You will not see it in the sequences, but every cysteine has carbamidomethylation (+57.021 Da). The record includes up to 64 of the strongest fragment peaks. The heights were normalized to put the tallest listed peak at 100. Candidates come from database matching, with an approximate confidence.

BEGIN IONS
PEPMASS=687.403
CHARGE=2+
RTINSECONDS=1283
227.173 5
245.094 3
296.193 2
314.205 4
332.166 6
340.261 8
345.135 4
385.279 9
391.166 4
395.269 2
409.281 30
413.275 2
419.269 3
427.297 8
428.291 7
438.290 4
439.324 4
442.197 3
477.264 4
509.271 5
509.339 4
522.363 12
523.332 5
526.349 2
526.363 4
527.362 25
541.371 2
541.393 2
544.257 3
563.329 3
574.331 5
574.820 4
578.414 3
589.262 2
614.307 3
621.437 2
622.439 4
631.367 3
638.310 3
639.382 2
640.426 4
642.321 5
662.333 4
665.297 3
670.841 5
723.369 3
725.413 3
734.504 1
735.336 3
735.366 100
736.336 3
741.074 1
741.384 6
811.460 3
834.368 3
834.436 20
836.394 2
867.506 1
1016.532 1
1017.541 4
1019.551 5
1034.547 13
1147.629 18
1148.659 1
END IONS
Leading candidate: IIISLVPESQFK 0.99
Modifications: none; Chemical formula: C65H108N14O18; Share of listed intensity explained: 58%; Bonds covered: 7 of 11; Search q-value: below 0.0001; Taxon: Saccharomyces cerevisiae; Measured neutral mass: 1372.791 Da; Order not shown by the fragments: S9-K12
Fragment annotation: 227.173 b2, 314.205 int. IIS, 340.261 b3, 409.281 b4-H2O, 413.275 int. ISLV, 427.297 b4, 509.271 y4, 522.363 b5-H2O, 574.331 y10^2, 589.262 int. PESQF, 621.437 b6-H2O, 638.310 y5, 735.366 y6, 834.436 y7, 1016.532 y9-H2O, 1017.541 y9-NH3, 1034.547 y9, 1147.629 y10

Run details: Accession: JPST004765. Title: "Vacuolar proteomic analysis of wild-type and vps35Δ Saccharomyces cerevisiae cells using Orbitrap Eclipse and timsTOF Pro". The sample originates from Saccharomyces cerevisiae. Experimental condition: strain: BY4741; material: isolated vacuoles; genotype: wild type; time: stationary phase. The protease here was trypsin.